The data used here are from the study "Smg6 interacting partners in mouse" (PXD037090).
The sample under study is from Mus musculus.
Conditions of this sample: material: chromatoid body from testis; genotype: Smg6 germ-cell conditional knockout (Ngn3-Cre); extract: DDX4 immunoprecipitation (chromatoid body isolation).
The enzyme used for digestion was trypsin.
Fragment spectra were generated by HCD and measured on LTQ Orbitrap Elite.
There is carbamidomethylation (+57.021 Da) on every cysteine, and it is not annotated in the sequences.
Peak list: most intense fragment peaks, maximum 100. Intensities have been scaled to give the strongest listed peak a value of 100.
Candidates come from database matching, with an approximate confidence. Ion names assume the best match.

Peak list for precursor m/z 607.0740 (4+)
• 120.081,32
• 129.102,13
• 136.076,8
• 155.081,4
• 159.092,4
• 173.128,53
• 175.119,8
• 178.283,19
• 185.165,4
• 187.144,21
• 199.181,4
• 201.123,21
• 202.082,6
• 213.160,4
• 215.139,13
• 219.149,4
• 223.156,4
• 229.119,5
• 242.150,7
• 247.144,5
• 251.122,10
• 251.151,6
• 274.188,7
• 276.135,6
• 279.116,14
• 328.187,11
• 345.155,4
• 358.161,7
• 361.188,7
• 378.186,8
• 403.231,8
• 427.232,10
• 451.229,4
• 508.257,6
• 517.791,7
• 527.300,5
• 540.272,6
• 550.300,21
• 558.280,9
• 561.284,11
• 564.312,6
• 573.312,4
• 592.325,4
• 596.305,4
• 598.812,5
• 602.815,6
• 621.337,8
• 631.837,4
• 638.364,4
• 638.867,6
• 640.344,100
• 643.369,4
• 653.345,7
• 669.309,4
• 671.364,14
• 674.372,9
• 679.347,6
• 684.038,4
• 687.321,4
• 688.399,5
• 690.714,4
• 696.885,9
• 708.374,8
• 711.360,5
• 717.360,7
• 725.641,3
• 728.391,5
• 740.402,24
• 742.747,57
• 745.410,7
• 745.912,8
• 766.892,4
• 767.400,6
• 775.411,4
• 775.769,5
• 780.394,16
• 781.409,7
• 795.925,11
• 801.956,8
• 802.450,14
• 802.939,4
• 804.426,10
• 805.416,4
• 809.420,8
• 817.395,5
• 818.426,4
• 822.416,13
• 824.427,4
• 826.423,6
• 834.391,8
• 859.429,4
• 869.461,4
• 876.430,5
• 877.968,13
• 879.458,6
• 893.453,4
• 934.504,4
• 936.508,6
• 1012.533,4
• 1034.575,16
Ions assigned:
- y1, 175.12
- y2, 274.19
- y3, 403.23
- y9++, 527.30
- y11++, 640.34
- y11+++, 427.23
- y12++, 696.89
- y13++, 740.40
- y14++, 804.43
- y15++, 877.97
- y16++, 934.50
- b2, 201.12
- b5, 558.28
- b6, 671.36
- b7, 818.43
- y11-NH3++, 631.84
- y14-NH3++, 795.93
- y15-NH3++, 869.46
- b5-H2O, 540.27
- a2, 173.13
- a6, 643.37
- p-NH3++++, 602.82
- internal-LED, 358.16
- immonium F, 120.08
Proposed sequence: SLEDLIFQSLPENASHKLEVR
Reliability: 0.99
Error: +0.8 ppm | Intensity explained: 39% | Bonds covered: 11 of 20 | Protein's organism: Mus musculus | Precursor neutral mass: 2424.267 Da
Probable co-eluting peptide: HIYFITGETKDQVANSAFVER (4+, m/z 607.06): b2 251.15, y4 550.30, b4 561.28, y5 621.34, b5 674.37, y6 708.37, b6 775.41, y7 822.42, y8 893.45